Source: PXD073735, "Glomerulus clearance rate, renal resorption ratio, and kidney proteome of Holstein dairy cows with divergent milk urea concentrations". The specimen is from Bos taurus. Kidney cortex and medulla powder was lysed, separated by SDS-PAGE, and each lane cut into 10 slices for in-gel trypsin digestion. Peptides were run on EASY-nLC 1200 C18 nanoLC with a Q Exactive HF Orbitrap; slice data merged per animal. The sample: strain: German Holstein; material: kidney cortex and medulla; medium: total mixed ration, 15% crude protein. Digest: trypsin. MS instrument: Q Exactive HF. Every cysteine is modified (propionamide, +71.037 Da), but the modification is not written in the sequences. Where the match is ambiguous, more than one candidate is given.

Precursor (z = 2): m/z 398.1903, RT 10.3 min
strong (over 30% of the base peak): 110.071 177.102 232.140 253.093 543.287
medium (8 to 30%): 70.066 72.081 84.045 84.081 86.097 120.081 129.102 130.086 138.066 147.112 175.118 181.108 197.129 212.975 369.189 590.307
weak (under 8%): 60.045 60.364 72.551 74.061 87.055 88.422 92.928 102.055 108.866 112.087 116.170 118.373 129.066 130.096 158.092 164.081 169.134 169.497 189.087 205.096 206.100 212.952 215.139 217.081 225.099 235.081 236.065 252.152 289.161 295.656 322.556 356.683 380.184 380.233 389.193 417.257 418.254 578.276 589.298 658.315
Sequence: HDPVDGR
Match probability: 0.95
Other possibilities: none found
Mods: none | Monoisotopic mass: 794.3671 Da | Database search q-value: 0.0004 | Source protein: Calcium uptake protein 1, mitochondrial (MICU1, Q0IIL1) | Position in protein: 317-323 | Taxon: Bos taurus
Ion assignments: {"Imm-P": 70.066, "Imm-V": 72.081, "Imm-H": 110.071, "Imm-R-17": 112.087, "y1-17": 158.092, "int(PV-28)": 169.134, "y1": 175.118, "int(PV)": 197.129, "a2": 225.099, "y2": 232.140, "b2-18": 235.081, "b2": 253.093, "y5": 543.287, "y6": 658.315}